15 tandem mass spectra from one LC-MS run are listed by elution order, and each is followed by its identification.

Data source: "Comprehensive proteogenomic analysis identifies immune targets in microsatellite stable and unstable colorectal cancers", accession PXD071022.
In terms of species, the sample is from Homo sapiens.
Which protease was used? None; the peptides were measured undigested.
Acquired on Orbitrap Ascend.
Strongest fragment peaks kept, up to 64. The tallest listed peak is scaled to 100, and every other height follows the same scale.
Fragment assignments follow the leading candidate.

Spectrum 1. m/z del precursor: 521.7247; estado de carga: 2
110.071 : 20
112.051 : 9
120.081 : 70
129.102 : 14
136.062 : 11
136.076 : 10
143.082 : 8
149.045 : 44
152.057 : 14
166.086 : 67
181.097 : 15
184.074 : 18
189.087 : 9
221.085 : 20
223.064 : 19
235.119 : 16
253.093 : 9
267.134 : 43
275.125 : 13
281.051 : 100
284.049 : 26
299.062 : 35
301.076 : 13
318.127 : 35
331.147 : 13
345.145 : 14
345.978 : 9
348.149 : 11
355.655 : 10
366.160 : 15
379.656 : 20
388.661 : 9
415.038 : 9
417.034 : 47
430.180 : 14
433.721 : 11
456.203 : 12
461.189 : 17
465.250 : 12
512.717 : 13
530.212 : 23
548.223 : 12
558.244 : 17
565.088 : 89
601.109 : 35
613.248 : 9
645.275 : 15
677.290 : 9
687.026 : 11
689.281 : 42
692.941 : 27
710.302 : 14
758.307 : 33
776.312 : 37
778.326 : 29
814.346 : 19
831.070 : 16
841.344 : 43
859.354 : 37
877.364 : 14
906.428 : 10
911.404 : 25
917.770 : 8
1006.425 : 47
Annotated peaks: 166.086 = y1, 267.134 = y2, 677.290 = y6, 814.346 = y7, 911.404 = y8, 456.203 = y8²⁺, 366.160 = b3, 689.281 = b6, 345.145 = b6²⁺, 776.312 = b7, 388.661 = b7²⁺, 877.364 = b8, 348.149 = b3-H2O, 758.307 = b7-H2O, 379.656 = b7-H2O²⁺, 859.354 = b8-H2O, 430.180 = b8-H2O²⁺, 512.717 = prec-H2O²⁺, 461.189 = internal HHDA, 558.244 = internal PHHDA, 645.275 = internal PHHDAS, 110.071 = H immonium, 120.081 = F immonium
Peptide candidates:
#1 MPHHDASTF - 99%
Mods: none | Mass error: +1.0 ppm | Bonds covered: 6 of 8 | Source protein: Procollagen-lysine,2-oxoglutarate 5-dioxygenase 1 (PLOD1, Q02809) | Position in protein: 654-662

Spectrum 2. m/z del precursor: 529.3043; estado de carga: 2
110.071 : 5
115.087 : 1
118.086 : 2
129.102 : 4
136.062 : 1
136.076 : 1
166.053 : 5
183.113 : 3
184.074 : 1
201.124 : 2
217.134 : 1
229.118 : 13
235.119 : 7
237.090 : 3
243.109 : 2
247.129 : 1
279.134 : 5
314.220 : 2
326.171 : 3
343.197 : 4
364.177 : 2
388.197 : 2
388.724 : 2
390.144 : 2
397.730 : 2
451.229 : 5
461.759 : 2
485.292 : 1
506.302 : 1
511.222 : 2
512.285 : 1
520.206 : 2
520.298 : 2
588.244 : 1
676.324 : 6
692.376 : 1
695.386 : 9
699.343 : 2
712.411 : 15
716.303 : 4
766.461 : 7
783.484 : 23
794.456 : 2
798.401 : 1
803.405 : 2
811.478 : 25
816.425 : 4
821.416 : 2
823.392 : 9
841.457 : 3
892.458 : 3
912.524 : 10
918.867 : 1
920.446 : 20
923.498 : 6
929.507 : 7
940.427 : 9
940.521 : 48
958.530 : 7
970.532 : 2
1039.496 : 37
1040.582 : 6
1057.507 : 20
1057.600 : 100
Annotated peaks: 118.086 = y1, 247.129 = y2, 816.425 = y7, 929.507 = y8, 712.411 = b6, 811.478 = b7, 940.521 = b8, 229.118 = y2-H2O, 695.386 = b6-NH3, 794.456 = b7-NH3, 397.730 = b7-NH3²⁺, 923.498 = b8-NH3, 461.759 = b8-H2O²⁺, 783.484 = a7, 912.524 = a8, 520.298 = prec-H2O²⁺, 1057.600 = prec
Peptide candidates:
#1 KIREGQVEV - 99%
Mods: none | Mass error: +1.2 ppm | Bonds covered: 5 of 8 | Source protein: Caveolae-associated protein 1 (CAVIN1, Q6NZI2) | Position in protein: 327-335

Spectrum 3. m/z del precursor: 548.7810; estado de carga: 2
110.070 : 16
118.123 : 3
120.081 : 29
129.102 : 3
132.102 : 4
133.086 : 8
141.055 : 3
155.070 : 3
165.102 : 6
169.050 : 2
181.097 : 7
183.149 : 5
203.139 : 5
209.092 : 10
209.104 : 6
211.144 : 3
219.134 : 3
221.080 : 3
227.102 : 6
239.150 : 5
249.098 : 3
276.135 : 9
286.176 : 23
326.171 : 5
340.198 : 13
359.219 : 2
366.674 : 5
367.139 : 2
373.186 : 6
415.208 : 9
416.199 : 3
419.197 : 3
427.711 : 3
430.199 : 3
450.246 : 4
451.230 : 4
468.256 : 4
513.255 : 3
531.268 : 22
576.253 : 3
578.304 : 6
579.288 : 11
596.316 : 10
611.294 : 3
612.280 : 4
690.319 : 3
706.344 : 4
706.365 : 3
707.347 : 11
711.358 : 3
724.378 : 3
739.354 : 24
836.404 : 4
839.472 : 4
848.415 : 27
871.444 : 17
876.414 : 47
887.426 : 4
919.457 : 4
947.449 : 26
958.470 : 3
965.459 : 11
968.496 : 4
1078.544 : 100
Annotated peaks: 132.102 = y1, 203.139 = y2, 340.198 = y3, 468.256 = y4, 596.316 = y5, 724.378 = y6, 871.444 = y7, 968.496 = y8, 373.186 = b3, 965.459 = b8, 450.246 = y4-H2O, 451.230 = y4-NH3, 579.288 = y5-NH3, 707.347 = y6-NH3, 427.711 = y7-NH3²⁺, 209.092 = b2-NH3, 611.294 = b5-H2O, 612.280 = b5-NH3, 739.354 = b6-H2O, 876.414 = b7-H2O, 947.449 = b8-H2O, 209.104 = internal HA, 276.135 = internal FQ, 110.070 = H immonium, 120.081 = F immonium
Peptide candidates:
#1 QPFQQQHAL - 99%
Mods: none | Mass error: +1.2 ppm | Bonds covered: 8 of 8 | Source protein: PAX-interacting protein 1 (PAXIP1, Q6ZW49) | Position in protein: 489-497

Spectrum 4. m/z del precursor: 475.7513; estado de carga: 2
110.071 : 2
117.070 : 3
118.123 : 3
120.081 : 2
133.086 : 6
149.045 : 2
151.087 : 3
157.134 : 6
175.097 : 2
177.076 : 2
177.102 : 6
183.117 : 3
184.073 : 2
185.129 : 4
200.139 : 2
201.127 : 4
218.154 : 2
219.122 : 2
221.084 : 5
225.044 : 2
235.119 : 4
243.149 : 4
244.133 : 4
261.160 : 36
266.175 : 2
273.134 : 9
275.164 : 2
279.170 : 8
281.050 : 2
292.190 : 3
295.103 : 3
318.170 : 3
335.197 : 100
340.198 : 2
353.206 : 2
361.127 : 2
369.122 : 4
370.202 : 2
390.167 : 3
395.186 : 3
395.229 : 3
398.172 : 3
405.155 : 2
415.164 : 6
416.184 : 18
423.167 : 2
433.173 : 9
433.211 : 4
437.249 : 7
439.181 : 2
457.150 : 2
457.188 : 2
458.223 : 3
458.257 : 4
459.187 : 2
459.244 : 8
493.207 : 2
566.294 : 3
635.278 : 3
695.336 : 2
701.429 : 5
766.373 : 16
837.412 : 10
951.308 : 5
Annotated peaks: 340.198 = y3, 437.249 = y4, 566.294 = y5, 695.336 = y6, 766.373 = y7, 837.412 = y8, 185.129 = b2, 157.134 = a2, 110.071 = H immonium
Peptide candidates:
#1 LAAEEPHAL - 90%
Mods: none | Mass error: +1.2 ppm | Bonds covered: 6 of 8 | Source protein: Protein SFI1 homolog (SFI1, A8K8P3) | Position in protein: 989-997

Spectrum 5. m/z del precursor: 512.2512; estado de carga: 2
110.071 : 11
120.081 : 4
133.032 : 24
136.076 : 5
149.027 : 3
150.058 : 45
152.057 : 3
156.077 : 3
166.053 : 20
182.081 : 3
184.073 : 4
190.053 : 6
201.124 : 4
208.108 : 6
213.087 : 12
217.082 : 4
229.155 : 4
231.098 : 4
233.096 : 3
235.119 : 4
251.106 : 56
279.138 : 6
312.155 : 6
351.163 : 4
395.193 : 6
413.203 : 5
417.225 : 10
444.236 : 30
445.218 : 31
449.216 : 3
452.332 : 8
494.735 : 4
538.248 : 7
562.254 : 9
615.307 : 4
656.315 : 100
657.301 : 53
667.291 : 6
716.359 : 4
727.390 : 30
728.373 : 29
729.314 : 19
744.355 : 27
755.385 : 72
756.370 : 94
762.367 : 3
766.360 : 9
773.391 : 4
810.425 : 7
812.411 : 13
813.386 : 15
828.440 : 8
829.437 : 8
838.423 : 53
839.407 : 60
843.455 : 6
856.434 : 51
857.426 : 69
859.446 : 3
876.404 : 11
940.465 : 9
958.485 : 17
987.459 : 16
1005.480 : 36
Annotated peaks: 150.058 = y1, 251.106 = y2, 562.254 = y5, 773.391 = b7, 233.096 = y2-H2O, 208.108 = b2-H2O, 444.236 = b4-H2O, 445.218 = b4-NH3, 656.315 = b6-H2O, 657.301 = b6-NH3, 755.385 = b7-H2O, 756.370 = b7-NH3, 856.434 = b8-H2O, 857.426 = b8-NH3, 201.124 = internal VT, 213.087 = internal PD, 235.119 = internal HP, 312.155 = internal PDV, 413.203 = internal PDVT, 449.216 = internal VHPD, 110.071 = H immonium
Peptide candidates:
#1 QPVHPDVTM - 90%
Mods: none | Mass error: +2.3 ppm | Bonds covered: 3 of 8 | Source protein: E3 SUMO-protein ligase PIAS3 (PIAS3, Q9Y6X2) | Position in protein: 121-129

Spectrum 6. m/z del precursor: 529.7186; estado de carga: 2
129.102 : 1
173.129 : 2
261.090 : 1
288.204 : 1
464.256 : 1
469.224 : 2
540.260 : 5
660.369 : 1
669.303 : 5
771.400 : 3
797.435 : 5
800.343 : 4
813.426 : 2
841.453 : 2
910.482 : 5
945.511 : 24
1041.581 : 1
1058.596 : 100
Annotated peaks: 469.224 = y3, 540.260 = y4, 669.303 = y5, 800.343 = y6
Peptide candidates:
#1 EEMEAYRM - 90%
Mods: none | Mass error: +1.7 ppm | Bonds covered: 4 of 7 | Source protein: Pre-mRNA-splicing factor SLU7 (SLU7, O95391) | Position in protein: 564-571

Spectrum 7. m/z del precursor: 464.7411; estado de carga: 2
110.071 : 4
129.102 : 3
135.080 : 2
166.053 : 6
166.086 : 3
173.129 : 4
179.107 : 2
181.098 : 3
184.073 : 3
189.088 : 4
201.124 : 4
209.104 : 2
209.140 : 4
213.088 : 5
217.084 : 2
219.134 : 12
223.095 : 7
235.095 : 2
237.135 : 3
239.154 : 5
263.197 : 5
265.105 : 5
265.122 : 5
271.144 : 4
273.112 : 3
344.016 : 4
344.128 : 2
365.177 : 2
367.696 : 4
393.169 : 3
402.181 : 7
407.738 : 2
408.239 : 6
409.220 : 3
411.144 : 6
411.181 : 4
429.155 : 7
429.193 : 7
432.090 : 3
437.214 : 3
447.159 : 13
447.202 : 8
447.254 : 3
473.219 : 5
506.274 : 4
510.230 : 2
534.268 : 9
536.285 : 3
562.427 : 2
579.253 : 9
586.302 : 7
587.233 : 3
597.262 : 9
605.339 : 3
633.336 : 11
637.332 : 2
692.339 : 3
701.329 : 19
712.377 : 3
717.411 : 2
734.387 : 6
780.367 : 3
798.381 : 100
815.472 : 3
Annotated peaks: 219.134 = y2, 692.339 = y7, 237.135 = b2, 510.230 = b5, 597.262 = b6, 201.124 = y2-H2O, 579.253 = b6-H2O, 209.140 = a2, 110.071 = H immonium
Peptide candidates:
#1 HVSDASISL - 90%
Mods: none | Mass error: +1.6 ppm | Bonds covered: 4 of 8 | Source protein: Gamma-tubulin complex component 6 (TUBGCP6, Q96RT7)

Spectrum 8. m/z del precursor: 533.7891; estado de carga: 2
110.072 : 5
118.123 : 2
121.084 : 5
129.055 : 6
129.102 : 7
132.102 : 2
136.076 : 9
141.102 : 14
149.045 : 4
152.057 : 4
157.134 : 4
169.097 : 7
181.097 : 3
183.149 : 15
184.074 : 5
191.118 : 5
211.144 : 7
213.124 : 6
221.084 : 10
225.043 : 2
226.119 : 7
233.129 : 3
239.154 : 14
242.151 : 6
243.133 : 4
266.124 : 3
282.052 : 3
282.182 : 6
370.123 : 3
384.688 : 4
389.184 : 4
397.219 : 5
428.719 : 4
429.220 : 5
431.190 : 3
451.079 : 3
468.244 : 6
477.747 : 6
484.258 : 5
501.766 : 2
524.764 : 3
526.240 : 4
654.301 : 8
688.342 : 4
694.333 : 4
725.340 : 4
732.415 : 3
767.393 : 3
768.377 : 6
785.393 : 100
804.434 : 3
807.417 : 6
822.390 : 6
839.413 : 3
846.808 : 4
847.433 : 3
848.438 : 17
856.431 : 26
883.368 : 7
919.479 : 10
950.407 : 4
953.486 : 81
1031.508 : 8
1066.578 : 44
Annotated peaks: 132.102 = y1, 397.219 = y3, 688.342 = y5, 785.393 = y6, 856.431 = y7, 428.719 = y7²⁺, 953.486 = y8, 211.144 = b2, 282.182 = b3, 807.417 = b7, 468.244 = b8²⁺, 242.151 = y2-H2O, 243.133 = y2-NH3, 384.688 = y6-NH3²⁺, 839.413 = y7-NH3, 183.149 = a2, 141.102 = internal PA-CO, 169.097 = internal PA, 266.124 = internal QH, 389.184 = internal PYQ, 526.240 = internal PYQH, 654.301 = internal PYQHQ, 694.333 = internal PAPYQH, 110.072 = H immonium, 136.076 = Y immonium
Peptide candidates:
#1 LPAPYQHQL - 99%
Mods: none | Mass error: +2.7 ppm | Bonds covered: 7 of 8 | Source protein: ETS translocation variant 4 (ETV4, P43268) | Position in protein: 205-213

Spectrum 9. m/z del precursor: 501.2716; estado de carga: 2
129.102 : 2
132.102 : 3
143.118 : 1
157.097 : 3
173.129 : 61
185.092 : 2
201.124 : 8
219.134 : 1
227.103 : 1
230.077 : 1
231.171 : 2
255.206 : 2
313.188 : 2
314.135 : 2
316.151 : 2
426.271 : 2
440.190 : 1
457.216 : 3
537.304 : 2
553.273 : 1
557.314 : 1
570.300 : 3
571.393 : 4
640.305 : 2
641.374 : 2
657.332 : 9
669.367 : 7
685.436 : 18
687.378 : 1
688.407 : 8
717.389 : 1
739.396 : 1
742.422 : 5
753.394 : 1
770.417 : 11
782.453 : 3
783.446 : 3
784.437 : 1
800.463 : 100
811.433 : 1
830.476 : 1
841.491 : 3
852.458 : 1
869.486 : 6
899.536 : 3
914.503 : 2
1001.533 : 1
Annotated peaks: 132.102 = y1, 688.407 = y6, 914.503 = y8, 185.092 = b2, 314.135 = b3, 739.396 = b7, 157.097 = a2, 1001.533 = prec
Peptide candidates:
#1 SPEPSKIML - 90%
Mods: none | Mass error: +2.3 ppm | Bonds covered: 5 of 8 | Source protein: Protein SON (SON, P18583) | Position in protein: 283-291
Probable second peptide in the scan: TVDNARIVL, 2+, precursor 500.79. Ions: 201.124 = b2, 231.171 = y2, 316.151 = b3, 571.393 = y5, 657.332 = b6, 685.436 = y6, 770.417 = b7, 800.463 = y7, 869.486 = b8, 899.536 = y8

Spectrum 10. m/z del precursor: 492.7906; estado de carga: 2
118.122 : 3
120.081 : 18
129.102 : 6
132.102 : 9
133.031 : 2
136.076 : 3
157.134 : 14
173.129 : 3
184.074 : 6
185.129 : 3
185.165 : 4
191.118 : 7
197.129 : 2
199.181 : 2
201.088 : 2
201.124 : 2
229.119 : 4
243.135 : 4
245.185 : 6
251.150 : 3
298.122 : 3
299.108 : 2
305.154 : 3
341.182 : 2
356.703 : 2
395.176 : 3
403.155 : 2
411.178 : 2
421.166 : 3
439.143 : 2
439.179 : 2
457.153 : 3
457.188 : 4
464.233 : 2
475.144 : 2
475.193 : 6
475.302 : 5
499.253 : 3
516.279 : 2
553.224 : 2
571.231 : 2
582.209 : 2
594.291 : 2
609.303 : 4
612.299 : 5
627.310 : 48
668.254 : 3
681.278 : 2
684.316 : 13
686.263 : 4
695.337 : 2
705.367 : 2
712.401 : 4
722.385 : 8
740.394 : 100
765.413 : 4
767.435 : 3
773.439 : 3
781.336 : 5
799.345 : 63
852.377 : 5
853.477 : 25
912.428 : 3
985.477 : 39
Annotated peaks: 132.102 = y1, 245.185 = y2, 341.182 = b3, 499.253 = b5, 627.310 = b6, 740.394 = b7, 853.477 = b8, 609.303 = b6-H2O, 305.154 = b6-H2O²⁺, 722.385 = b7-H2O, 712.401 = a7, 612.299 = internal PDGTQL
Peptide candidates:
#1 KPDGTQLIL - 98%
Mods: none | Mass error: +1.5 ppm | Bonds covered: 5 of 8 | Source protein: Intraflagellar transport protein 122 homolog (IFT122, Q9HBG6) | Position in protein: 21-29

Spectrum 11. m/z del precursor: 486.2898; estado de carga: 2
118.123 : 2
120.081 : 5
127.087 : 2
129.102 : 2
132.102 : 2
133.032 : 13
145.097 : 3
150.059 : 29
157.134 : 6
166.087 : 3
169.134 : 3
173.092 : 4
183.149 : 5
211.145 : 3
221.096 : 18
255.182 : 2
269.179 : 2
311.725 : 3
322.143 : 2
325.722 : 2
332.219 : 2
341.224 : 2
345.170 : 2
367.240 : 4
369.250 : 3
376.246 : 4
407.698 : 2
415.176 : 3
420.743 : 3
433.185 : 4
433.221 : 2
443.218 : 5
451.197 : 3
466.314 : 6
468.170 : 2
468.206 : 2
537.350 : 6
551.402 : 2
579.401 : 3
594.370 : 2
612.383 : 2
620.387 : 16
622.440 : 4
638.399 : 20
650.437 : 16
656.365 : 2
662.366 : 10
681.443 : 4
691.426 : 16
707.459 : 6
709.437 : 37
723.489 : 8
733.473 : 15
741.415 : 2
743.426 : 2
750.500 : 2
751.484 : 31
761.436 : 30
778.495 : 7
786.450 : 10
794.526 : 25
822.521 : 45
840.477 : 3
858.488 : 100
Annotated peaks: 150.059 = y1, 221.096 = y2, 322.143 = y3, 662.366 = y6, 761.436 = y7, 858.488 = y8, 211.145 = b2, 466.314 = b4, 579.401 = b5, 650.437 = b6, 325.722 = b6²⁺, 751.484 = b7, 376.246 = b7²⁺, 822.521 = b8, 743.426 = y7-H2O, 840.477 = y8-H2O, 420.743 = y8-H2O²⁺, 733.473 = b7-H2O, 367.240 = b7-H2O²⁺, 183.149 = a2, 551.402 = a5, 622.440 = a6, 723.489 = a7, 794.526 = a8, 145.097 = internal AT-CO, 173.092 = internal AT, 537.350 = internal PVRLA, 638.399 = internal PVRLAT
Peptide candidates:
#1 LPVRLATAM - 99%
Mods: none | Mass error: +1.7 ppm | Bonds covered: 8 of 8 | Source protein: Patatin-like phospholipase domain-containing protein 2 (PNPLA2, Q96AD5) | Position in protein: 326-334

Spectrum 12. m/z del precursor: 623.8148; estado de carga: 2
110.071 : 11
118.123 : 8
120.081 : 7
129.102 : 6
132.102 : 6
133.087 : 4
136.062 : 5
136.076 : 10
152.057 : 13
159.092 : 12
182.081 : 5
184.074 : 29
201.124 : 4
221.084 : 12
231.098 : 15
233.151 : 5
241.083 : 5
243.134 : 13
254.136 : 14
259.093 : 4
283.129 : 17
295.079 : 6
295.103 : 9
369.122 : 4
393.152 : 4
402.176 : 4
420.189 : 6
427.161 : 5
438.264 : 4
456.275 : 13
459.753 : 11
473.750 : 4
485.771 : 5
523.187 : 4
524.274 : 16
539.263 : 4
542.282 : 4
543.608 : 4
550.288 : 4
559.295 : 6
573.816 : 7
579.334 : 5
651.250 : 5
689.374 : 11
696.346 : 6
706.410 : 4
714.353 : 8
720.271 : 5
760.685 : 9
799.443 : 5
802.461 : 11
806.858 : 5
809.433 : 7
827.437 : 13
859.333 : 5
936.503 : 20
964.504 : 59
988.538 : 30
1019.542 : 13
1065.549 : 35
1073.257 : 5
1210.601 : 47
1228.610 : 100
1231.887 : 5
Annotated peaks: 182.081 = y1, 283.129 = y2, 420.189 = y3, 689.374 = y5, 802.461 = y6, 988.538 = y7, 559.295 = y8²⁺, 259.093 = b2, 714.353 = b5, 827.437 = b6, 964.504 = b7, 1065.549 = b8, 402.176 = y3-H2O, 485.771 = y7-H2O²⁺, 550.288 = y8-H2O²⁺, 241.083 = b2-H2O, 427.161 = b3-H2O, 696.346 = b5-H2O, 809.433 = b6-H2O, 473.750 = b7-H2O²⁺, 524.274 = b8-H2O²⁺, 231.098 = a2, 799.443 = a6, 936.503 = a7, 456.275 = internal WLR, 110.071 = H immonium, 136.076 = Y immonium, 159.092 = W immonium
Peptide candidates:
#1 EEWLRLHTY - 99%
Mods: none | Mass error: +0.7 ppm | Bonds covered: 8 of 8 | Source protein: Valine--tRNA ligase (VARS1, P26640) | Position in protein: 143-151

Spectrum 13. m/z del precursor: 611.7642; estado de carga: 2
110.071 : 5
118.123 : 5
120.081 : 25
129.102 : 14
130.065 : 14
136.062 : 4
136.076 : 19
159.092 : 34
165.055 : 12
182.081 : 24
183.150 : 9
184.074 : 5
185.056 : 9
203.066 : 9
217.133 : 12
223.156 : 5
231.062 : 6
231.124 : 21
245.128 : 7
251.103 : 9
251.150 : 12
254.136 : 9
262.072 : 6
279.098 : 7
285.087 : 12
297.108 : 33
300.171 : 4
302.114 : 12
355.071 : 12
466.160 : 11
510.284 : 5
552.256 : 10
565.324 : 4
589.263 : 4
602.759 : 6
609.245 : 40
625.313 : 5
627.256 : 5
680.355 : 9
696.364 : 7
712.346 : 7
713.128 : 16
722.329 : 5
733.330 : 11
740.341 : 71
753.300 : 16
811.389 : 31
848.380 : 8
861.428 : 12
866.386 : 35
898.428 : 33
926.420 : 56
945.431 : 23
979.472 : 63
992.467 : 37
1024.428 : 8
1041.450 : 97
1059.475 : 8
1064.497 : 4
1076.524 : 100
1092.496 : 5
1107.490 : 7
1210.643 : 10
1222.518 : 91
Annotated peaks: 182.081 = y1, 297.108 = y2, 733.330 = y5, 861.428 = y6, 992.467 = y7, 1107.490 = y8, 231.062 = b2, 627.256 = b5, 740.341 = b6, 926.420 = b7, 1041.450 = b8, 279.098 = y2-H2O, 609.245 = b5-H2O, 722.329 = b6-H2O, 1024.428 = b8-NH3, 203.066 = a2, 712.346 = a6, 898.428 = a7, 602.759 = prec-H2O²⁺, 1222.518 = prec, 223.156 = internal HL-CO, 251.150 = internal HL, 300.171 = internal LW, 302.114 = internal WD, 510.284 = internal MKHL, 552.256 = internal HLWD, 565.324 = internal KHLW, 110.071 = H immonium, 136.076 = Y immonium, 159.092 = W immonium
Peptide candidates:
#1 DDMKHLWDY - 99%
Mods: none | Mass error: +1.1 ppm | Bonds covered: 8 of 8 | Source protein: Actin-related protein 2 (ACTR2, P61160) | Position in protein: 83-91

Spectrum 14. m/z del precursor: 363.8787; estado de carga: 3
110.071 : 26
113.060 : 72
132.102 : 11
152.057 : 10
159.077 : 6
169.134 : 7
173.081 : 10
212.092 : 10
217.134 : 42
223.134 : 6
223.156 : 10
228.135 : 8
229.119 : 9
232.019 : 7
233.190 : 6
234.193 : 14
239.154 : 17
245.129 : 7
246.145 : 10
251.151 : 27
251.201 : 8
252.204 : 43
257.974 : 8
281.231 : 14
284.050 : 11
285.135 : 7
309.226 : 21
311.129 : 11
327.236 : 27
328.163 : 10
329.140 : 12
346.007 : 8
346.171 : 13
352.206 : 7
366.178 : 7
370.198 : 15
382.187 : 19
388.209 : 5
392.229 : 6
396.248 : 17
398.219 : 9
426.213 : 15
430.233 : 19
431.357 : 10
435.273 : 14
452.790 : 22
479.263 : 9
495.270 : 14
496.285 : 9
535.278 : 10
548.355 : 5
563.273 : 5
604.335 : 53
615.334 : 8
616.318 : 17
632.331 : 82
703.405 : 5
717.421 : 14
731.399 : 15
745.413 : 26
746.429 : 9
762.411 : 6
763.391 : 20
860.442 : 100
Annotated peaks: 132.102 = y1, 246.145 = y2, 496.285 = y4, 746.429 = y6, 731.399 = b6, 228.135 = y2-H2O, 229.119 = y2-NH3, 479.263 = y4-NH3, 169.134 = a2, 703.405 = a6, 110.071 = H immonium
Peptide candidates:
#1 VPFHLHINL - 90%
Mods: none | Mass error: +1.1 ppm | Bonds covered: 5 of 8

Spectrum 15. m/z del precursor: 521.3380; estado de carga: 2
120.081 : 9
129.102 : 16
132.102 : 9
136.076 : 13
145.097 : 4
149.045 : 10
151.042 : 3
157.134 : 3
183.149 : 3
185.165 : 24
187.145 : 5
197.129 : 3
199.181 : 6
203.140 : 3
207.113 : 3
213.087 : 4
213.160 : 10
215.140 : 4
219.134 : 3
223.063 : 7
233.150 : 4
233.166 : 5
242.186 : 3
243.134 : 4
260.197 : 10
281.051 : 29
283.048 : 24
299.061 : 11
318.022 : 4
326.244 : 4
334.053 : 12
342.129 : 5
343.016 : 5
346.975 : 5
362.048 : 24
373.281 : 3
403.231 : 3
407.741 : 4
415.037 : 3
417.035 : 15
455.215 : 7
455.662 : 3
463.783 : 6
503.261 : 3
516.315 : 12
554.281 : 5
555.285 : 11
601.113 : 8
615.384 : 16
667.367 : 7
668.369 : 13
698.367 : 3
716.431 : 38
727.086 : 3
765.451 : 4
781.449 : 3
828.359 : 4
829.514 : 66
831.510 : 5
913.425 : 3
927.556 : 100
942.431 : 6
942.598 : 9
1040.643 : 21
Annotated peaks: 403.231 = y3, 516.315 = y4, 615.384 = y5, 716.431 = y6, 829.514 = y7, 942.598 = y8, 213.160 = b2, 326.244 = b3, 185.165 = a2
Peptide candidates:
#1 VLLTVLERV - 99%
Mods: none | Mass error: +2.0 ppm | Bonds covered: 6 of 8 | Source protein: Protein mab-21-like 4 (MAB21L4, Q08AI8) | Position in protein: 42-50